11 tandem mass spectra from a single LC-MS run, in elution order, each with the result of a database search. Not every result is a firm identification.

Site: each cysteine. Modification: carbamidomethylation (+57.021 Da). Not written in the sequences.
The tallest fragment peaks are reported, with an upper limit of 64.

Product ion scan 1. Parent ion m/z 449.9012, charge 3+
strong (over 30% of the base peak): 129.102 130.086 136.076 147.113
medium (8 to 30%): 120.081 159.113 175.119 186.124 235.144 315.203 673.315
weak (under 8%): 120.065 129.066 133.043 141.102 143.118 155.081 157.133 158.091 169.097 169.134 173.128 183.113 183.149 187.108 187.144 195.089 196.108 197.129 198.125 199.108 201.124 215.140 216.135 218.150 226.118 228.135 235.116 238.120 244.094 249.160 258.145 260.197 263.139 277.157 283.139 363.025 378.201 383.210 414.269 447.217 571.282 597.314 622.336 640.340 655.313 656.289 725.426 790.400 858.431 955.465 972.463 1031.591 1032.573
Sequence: KN[Deamidated]EGKDFNVPAK, probable
Modifications: deamidation on N2; Chemical formula: C59H94N16O20; Mass error: -0.9 ppm; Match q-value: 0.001
Annotated peaks:
m/z 120.08: immonium F
m/z 129.10: y1-H2O
m/z 130.09: y1-NH3
m/z 147.11: y1
m/z 201.12: y2-NH3
m/z 216.14: a2
m/z 218.15: y2
m/z 226.12: b2-H2O
m/z 315.20: y3
m/z 414.27: y4
m/z 656.29: b6-NH3
m/z 673.32: b6
m/z 790.40: y7

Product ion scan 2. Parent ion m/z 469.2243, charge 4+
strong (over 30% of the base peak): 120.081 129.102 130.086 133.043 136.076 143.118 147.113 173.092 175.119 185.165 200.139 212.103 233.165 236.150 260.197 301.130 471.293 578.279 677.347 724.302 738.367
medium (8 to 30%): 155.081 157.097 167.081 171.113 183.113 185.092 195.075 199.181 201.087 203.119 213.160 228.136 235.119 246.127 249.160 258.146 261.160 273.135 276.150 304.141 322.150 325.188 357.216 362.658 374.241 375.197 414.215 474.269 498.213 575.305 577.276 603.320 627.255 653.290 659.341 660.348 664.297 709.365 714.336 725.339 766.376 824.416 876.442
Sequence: SPHYLYHCTENPNLK with an M+1 precursor, probable
Modifications: only the fixed ones; Chemical formula: C83H121N23O25S; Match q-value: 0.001
Annotated peaks:
m/z 129.10: y1-H2O
m/z 130.09: y1-NH3
m/z 133.04: immonium C(cam)
m/z 136.08: immonium Y
m/z 147.11: y1
m/z 157.10: a2
m/z 167.08: b2-H2O
m/z 185.09: b2
m/z 236.15: y4(2+)
m/z 260.20: y2
m/z 304.14: b3-H2O
m/z 322.15: b3
m/z 325.19: int(PNL)
m/z 357.22: y3-NH3
m/z 374.24: y3
m/z 414.22: int(HYL)
m/z 471.29: y4
m/z 577.28: int(HYLY)
m/z 578.28: int(HYLY) M+1

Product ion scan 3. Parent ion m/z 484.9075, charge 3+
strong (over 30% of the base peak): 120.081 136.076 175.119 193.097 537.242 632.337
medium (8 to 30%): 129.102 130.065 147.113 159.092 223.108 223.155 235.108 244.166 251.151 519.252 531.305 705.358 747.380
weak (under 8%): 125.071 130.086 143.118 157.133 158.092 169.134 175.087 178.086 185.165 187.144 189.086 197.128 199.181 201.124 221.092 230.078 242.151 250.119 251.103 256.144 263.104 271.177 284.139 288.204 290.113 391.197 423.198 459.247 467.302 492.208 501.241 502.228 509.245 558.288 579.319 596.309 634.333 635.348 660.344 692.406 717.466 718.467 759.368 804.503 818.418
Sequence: HLDGNPWLQTDR with an M+1 precursor, secure
Modifications: none; Chemical formula: C63H94N20O20; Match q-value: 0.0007
Annotated peaks:
m/z 158.09: y1-NH3
m/z 159.09: immonium W
m/z 175.12: y1
m/z 223.16: a2
m/z 251.15: b2
m/z 391.20: y3
m/z 423.20: b4
m/z 501.24: y4-H2O
m/z 502.23: y4-NH3
m/z 509.25: a5
m/z 519.25: y4
m/z 537.24: b5
m/z 632.34: y5
m/z 818.42: y6

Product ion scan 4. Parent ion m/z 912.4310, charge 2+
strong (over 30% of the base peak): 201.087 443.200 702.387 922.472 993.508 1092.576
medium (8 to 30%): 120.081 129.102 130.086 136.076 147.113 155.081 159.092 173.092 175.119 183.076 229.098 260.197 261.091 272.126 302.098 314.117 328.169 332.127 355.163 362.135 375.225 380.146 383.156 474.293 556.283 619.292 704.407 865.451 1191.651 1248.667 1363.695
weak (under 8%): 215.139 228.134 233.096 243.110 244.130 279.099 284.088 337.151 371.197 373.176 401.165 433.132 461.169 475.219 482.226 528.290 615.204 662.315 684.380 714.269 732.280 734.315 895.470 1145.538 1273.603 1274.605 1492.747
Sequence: EAMEN[Deamidated]GVVAGYPMVDIK, secure
Modifications: deamidation on N5; Chemical formula: C79H126N18O27S2; Mass error: -0.4 ppm; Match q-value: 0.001
Annotated peaks:
m/z 129.10: y1-H2O
m/z 130.09: y1-NH3
m/z 136.08: immonium Y
m/z 147.11: y1
m/z 173.09: a2
m/z 183.08: b2-H2O
m/z 201.09: b2
m/z 228.13: int(VAG)
m/z 233.10: int(ME-CO)
m/z 260.20: y2
m/z 261.09: int(ME)
m/z 272.13: int(N[Deamidated]GV)
m/z 284.09: int(EN[Deamidated]G-H2O)
m/z 302.10: int(EN[Deamidated]G)
m/z 314.12: b3-H2O
m/z 328.17: int(PMV)
m/z 332.13: b3
m/z 375.23: y3
m/z 401.17: int(EN[Deamidated]GV)
m/z 443.20: int(PMVD)
m/z 461.17: b4
m/z 474.29: y4
m/z 556.28: int(PMVDI)
m/z 615.20: b6-H2O
m/z 684.38: y6-H2O
m/z 702.39: y6
m/z 865.45: y7
m/z 922.47: y8
m/z 993.51: y9
m/z 1092.58: y10
m/z 1191.65: y11
m/z 1248.67: y12
m/z 1363.70: y13
m/z 1492.75: y14

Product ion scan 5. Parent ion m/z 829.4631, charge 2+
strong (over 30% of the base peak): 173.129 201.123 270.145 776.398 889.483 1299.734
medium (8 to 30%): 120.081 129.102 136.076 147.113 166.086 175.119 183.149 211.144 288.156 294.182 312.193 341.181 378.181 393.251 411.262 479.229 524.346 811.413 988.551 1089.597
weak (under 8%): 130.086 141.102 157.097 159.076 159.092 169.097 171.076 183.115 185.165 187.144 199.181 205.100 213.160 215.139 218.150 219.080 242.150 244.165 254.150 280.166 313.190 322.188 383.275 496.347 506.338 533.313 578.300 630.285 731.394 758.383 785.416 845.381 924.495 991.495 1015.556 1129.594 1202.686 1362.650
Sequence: SLSAPLTVLPTVTCAK, secure
Modifications: only the fixed ones; Chemical formula: C73H128N18O23S; Mass error: -0.2 ppm; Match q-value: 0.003; Protein match: Cystathionine beta-synthase (CBS, A0A8V0Y6C9)
Annotated peaks:
m/z 129.10: y1-H2O
m/z 130.09: y1-NH3
m/z 141.10: int(AP-CO)
m/z 147.11: y1
m/z 159.08: int(SA)
m/z 169.10: int(AP)
m/z 173.13: a2
m/z 183.12: b2-H2O
m/z 183.15: int(PL-CO)
m/z 185.17: int(VL-CO)
m/z 187.14: int(LT-CO)
m/z 201.12: b2
m/z 211.14: int(PL)
m/z 213.16: int(VL)
m/z 215.14: int(LT)
m/z 218.15: y2
m/z 270.15: b3-H2O
m/z 288.16: b3
m/z 294.18: int(PLT-H2O)
m/z 312.19: int(PLT)
m/z 341.18: b4-H2O
m/z 378.18: y3
m/z 411.26: int(PLTV)
m/z 479.23: y4
m/z 524.35: int(PLTVL)
m/z 578.30: y5
m/z 758.38: y7-H2O
m/z 776.40: y7
m/z 889.48: y8
m/z 988.55: y9
m/z 1089.60: y10
m/z 1202.69: y11
m/z 1299.73: y12

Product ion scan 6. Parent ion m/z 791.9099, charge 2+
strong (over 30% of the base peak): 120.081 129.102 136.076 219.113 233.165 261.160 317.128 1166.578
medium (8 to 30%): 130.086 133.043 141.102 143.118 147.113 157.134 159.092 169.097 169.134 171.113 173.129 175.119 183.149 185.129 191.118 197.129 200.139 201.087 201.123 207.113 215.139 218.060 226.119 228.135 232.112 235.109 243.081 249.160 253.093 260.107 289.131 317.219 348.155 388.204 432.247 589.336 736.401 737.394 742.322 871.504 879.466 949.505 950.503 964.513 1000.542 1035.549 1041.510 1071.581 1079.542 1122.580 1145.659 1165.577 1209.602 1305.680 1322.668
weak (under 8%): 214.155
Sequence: FAEISANIFSAN[Deamidated]GIK, uncertain; or FAEISAN[Deamidated]IFSANGIK, outside chance
Same sequence; the site is what is uncertain.
Annotated peaks under the best match:
m/z 120.08: immonium F
m/z 129.10: y1-H2O
m/z 130.09: y1-NH3
m/z 147.11: y1
m/z 191.12: a2
m/z 219.11: b2
m/z 317.22: y3
m/z 348.16: b3
m/z 432.25: y4
m/z 964.51: y9
m/z 1035.55: y10
m/z 1122.58: y11

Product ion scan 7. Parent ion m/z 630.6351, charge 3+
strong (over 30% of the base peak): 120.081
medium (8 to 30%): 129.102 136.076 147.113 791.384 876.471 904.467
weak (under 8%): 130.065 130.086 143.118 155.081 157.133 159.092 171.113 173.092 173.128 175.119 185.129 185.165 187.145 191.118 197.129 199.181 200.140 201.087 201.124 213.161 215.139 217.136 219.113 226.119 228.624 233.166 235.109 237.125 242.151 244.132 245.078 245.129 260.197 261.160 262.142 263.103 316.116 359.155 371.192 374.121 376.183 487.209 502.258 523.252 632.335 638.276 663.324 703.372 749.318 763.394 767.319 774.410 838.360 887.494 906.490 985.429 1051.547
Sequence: RPFFDAGLFAEDFNDK with an M+1 precursor, secure
Modifications: none; Chemical formula: C88H121N21O26; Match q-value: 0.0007
Annotated peaks:
m/z 120.08: immonium F
m/z 129.10: y1-H2O
m/z 130.09: y1-NH3
m/z 143.12: int(GL-CO)
m/z 147.11: y1
m/z 171.11: int(GL)
m/z 173.09: int(AE-CO)
m/z 191.12: int(FA-CO)
m/z 201.09: int(AE)
m/z 217.14: int(PF-CO)
m/z 219.11: int(FA)
m/z 233.17: int(LF-CO)
m/z 235.11: int(FD-CO)
m/z 242.15: int(AGL)
m/z 244.13: y2-H2O
m/z 245.08: int(ED)
m/z 245.13: int(PF)
m/z 261.16: int(LF)
m/z 262.14: y2
m/z 263.10: int(FD)
m/z 316.12: int(AED)
m/z 359.16: y3-NH3
m/z 376.18: y3
m/z 523.25: y4
m/z 638.28: y5
m/z 663.32: b5
m/z 749.32: y6-H2O
m/z 763.39: a7
m/z 767.32: y6
m/z 791.38: b7
m/z 838.36: y7
m/z 876.47: a8
m/z 904.47: b8
m/z 985.43: y8
m/z 1051.55: b9

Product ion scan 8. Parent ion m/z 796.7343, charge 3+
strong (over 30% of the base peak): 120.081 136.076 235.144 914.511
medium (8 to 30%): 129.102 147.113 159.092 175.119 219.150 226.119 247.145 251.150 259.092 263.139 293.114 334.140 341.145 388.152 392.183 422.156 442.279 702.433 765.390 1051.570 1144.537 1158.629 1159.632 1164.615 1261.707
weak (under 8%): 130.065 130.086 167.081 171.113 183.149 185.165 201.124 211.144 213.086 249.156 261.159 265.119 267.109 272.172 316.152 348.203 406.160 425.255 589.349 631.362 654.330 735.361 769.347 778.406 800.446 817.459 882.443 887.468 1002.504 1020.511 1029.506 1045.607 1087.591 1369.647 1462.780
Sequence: VYEEFAWSNPLHPDIFPGLR with an M+1 precursor, secure
Modifications: none; Chemical formula: C114H159N27O30; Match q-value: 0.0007
Annotated peaks:
m/z 120.08: immonium F
m/z 136.08: immonium Y
m/z 159.09: immonium W
m/z 171.11: int(GL)
m/z 175.12: y1
m/z 183.15: int(PL-CO)
m/z 211.14: int(PL)
m/z 213.09: int(PD)
m/z 235.14: a2
m/z 251.15: int(LH)
m/z 259.09: int(EE)
m/z 261.16: int(IF)
m/z 263.14: b2
m/z 265.12: int(YE-CO)
m/z 293.11: int(YE)
m/z 348.20: int(PLH)
m/z 388.15: int(EEF-H2O)
m/z 392.18: b3
m/z 406.16: int(EEF)
m/z 422.16: int(YEE)
m/z 425.26: y4-NH3
m/z 442.28: y4
m/z 589.35: y5
m/z 631.36: y11(2+)
m/z 702.43: y6
m/z 817.46: y7
m/z 914.51: y8
m/z 1051.57: y9
m/z 1261.71: y11
m/z 1462.78: y13

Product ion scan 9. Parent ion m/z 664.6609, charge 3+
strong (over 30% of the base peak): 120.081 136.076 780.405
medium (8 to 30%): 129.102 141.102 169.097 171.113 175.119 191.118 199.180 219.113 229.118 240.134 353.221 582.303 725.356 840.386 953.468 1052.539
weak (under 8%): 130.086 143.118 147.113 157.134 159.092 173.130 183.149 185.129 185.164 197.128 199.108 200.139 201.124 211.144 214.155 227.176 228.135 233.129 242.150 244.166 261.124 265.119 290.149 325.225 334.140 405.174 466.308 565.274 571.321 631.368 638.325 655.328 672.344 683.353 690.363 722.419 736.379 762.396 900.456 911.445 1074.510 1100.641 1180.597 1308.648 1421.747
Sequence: QLMNSIVEYMPTPYFR with an M+3 precursor, probable
Modifications: none; Chemical formula: C91H137N21O25S2; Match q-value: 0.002
Annotated peaks:
m/z 120.08: immonium F
m/z 136.08: immonium Y
m/z 171.11: int(PT-CO)
m/z 173.13: int(SI-CO)
m/z 175.12: y1
m/z 199.11: int(PT)
m/z 201.12: int(SI)
m/z 214.16: a2
m/z 229.12: int(VE)
m/z 233.13: int(PY-CO)
m/z 242.15: b2
m/z 261.12: int(PY)
m/z 565.27: y4-NH3
m/z 582.30: y4
m/z 683.35: y5
m/z 762.40: y6-H2O
m/z 780.41: y6
m/z 911.45: y7
m/z 1074.51: y8

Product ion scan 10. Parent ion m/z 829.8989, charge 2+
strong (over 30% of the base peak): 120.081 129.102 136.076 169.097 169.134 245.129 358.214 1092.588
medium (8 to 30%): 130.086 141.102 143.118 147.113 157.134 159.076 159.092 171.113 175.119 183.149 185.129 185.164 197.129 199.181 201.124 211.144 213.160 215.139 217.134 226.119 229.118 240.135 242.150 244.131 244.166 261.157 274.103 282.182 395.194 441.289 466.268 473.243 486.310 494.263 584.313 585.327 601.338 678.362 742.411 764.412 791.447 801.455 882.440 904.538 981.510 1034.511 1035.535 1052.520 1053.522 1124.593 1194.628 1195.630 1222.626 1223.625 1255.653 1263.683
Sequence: TGDEYGMLINELFR with an M+1 precursor, probable
Modifications: none; Chemical formula: C73H112N18O24S; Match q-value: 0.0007
Annotated peaks:
m/z 120.08: immonium F
m/z 136.08: immonium Y
m/z 159.08: b2
m/z 175.12: y1
m/z 274.10: b3
m/z 358.21: int(MLI)
m/z 678.36: y5
m/z 791.45: y6
m/z 904.54: y7
m/z 1092.59: y9
m/z 1255.65: y10

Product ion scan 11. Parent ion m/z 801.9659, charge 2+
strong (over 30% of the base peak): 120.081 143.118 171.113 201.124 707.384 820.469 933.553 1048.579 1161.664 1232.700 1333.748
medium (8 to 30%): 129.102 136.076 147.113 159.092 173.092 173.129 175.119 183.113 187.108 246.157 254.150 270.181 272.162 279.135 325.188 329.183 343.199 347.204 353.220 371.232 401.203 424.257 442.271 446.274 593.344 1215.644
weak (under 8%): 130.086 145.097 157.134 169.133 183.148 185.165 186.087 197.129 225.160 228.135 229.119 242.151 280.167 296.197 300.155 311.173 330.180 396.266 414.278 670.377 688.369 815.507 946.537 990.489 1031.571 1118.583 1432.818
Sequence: GIVTAIDLLNFVTAR, secure
Modifications: none; Chemical formula: C73H123N19O21; Mass error: +2.0 ppm; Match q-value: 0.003; Protein match: Cystathionine beta-synthase (CBS, A0A8V0Y6C9)
Annotated peaks:
m/z 120.08: immonium F
m/z 143.12: a2
m/z 145.10: int(TA-CO)
m/z 171.11: b2
m/z 173.09: int(TA)
m/z 173.13: int(VT-CO)
m/z 175.12: y1
m/z 183.11: int(VT-H2O)
m/z 201.12: int(VT)
m/z 228.14: int(LN)
m/z 229.12: int(ID)
m/z 246.16: y2
m/z 254.15: int(VTA-H2O)
m/z 270.18: b3
m/z 272.16: int(VTA)
m/z 300.16: int(AID)
m/z 330.18: y3-NH3
m/z 347.20: y3
m/z 353.22: b4-H2O
m/z 371.23: b4
m/z 401.20: int(TAID)
m/z 424.26: b5-H2O
m/z 442.27: b5
m/z 446.27: y4
m/z 593.34: y5
m/z 670.38: b7
m/z 707.38: y6
m/z 820.47: y7
m/z 933.55: y8
m/z 1048.58: y9
m/z 1161.66: y10
m/z 1232.70: y11
m/z 1333.75: y12
m/z 1432.82: y13

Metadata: The protease used was trypsin. Spectra were recorded on Q Exactive HF using HCD fragmentation.